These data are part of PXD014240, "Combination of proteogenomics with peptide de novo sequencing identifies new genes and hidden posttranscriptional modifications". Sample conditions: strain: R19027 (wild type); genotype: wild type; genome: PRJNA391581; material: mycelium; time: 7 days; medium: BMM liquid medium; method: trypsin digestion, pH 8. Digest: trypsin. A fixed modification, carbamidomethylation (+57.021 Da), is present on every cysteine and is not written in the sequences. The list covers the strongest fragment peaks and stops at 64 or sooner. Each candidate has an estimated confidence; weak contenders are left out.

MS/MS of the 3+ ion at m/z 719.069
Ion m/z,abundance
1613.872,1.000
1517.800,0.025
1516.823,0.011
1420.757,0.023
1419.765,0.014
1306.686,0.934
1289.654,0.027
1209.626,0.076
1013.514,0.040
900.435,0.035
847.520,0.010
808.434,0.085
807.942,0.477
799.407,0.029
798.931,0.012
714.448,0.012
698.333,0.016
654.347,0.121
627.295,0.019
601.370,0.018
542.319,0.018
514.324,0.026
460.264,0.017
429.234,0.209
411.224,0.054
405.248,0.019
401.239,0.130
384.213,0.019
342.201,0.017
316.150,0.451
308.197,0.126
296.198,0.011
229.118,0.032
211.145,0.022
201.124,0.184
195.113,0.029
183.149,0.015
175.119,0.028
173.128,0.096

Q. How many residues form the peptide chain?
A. Number of residues: 21.

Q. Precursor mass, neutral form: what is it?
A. Neutral mass = 3 × (m/z − 1.00728) = 2154.185 Da.

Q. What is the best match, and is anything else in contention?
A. {"SIDIIPPIPPVITTANGGSHR": "99%"}

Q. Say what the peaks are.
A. 173.128 a2+; 175.119 y1+; 183.149 IP-CO internal; 195.113 PP internal; 201.124 b2+; 211.145 IP internal; 229.118 ID internal; 308.197 IPP internal; 316.150 b3+; 342.201 IDI internal; 401.239 a4+; 405.248 PPIP internal; 411.224 b4-H2O+; 429.234 b4+; 514.324 a5+; 542.319 b5+; 601.370 PPIPPV internal; 627.295 y6+; 698.333 y7+; 798.931 y16-NH3++; 900.435 y9+; 1013.514 y10+; 1209.626 y12+; 1289.654 y13-NH3+; 1306.686 y13+; 1419.765 y14+; 1420.757 y14+ iso1; 1516.823 y15+; 1613.872 y16+

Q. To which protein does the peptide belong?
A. Cupin type-2 domain-containing protein (SMACR_07460, A0A8S8ZIF3), residues 33 to 53.